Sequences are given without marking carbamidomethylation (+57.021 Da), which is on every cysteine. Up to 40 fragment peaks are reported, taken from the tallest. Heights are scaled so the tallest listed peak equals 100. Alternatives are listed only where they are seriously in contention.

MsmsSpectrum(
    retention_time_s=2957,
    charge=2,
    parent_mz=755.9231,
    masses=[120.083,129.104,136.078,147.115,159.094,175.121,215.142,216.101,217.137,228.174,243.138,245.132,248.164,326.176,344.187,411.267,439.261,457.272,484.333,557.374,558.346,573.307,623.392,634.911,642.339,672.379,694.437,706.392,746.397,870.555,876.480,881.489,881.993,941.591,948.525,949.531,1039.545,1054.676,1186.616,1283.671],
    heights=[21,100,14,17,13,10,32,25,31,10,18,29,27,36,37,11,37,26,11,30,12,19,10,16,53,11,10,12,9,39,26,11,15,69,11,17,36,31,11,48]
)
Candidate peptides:
- VKPFYGNFGINVR, probability 99%
Modifications: none; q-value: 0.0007; Organism: Brochothrix thermosphacta; Residues whose order the peaks leave open: G6-F8, G9-V12
Peaks accounted for:
120.083  immonium F
136.078  immonium Y
175.121  y1
228.174  b2
558.346  y5
642.339  y11^2
706.392  y12^2
876.480  y8
1039.545  y9
1186.616  y10
1283.671  y11

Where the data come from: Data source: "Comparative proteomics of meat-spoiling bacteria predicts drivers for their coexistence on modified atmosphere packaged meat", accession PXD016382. Sample conditions: material: bacterial cells; medium: meat simulation medium; time: exponential growth phase. Digest: trypsin. Spectra were recorded on Q Exactive HF-X using HCD fragmentation.